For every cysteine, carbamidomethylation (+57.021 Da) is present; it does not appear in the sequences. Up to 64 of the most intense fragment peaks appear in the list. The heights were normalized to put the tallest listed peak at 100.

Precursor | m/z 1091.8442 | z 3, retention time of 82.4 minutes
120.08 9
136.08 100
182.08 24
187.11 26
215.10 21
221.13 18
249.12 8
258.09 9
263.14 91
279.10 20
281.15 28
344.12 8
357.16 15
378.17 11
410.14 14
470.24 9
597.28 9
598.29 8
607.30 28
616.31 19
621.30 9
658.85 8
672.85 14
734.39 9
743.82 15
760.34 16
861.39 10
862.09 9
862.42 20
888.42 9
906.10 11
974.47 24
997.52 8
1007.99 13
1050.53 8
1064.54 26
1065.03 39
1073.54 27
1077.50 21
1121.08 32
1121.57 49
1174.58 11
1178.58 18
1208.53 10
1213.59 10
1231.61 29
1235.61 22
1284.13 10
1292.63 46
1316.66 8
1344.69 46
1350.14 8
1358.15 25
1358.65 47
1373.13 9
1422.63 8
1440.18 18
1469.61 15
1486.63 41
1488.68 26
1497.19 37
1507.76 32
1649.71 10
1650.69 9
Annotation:
120.08	imm. F
136.08	imm. Y
182.08	y1
187.11	int. DV-CO
215.10	int. DV
221.13	a2
249.12	b2
263.14	y2-H2O
279.10	int. YD
281.15	y2
344.12	int. DNN
378.17	y3-H2O
410.14	int. MYD
597.28	b5
607.30	b11-H2O²⁺
616.31	b11²⁺
621.30	int. PESHGI
672.85	b12²⁺
760.34	b6
861.39	b7
974.47	b8
1007.99	b18²⁺
1073.54	b9
1121.08	b20²⁺
1121.57	b20²⁺ iso1
1174.58	b10
1178.58	b21²⁺
1213.59	b11-H2O
1231.61	b11
1235.61	b22²⁺
1292.63	b23²⁺
1344.69	b12
1358.15	b24²⁺
1358.65	b24²⁺ iso1
1488.68	b26-NH3²⁺
1497.19	b26²⁺
1507.76	b13
Potential peptides:
* TFPNHYTIVTGLYPESHGIIDNNMYDVY (confidence 0.99)
Mods: none | Chemical formula: C150H213N35O46S | Theoretical neutral mass: 3272.5125 Da | Error: -0.5 ppm | Bond coverage: 18 of 27 | Source protein: Ectonucleotide pyrophosphatase/phosphodiesterase family member 3 (Enpp3, P97675) | Protein's organism: Rattus norvegicus | Observed mass: 3272.511 Da | Specificity: one end was not made by the enzyme | Residues the ladder does not order: T1-F2, P3-H5, P14-G18, Y25-D26

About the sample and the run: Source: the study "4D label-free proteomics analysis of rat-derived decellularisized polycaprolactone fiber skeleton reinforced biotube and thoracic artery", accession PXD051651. The sample was prepared from Rattus norvegicus. The sample: material: decellularized polycaprolactone fiber reinforced biotube. enzyme=trypsin. These are HCD spectra acquired on Orbitrap Fusion.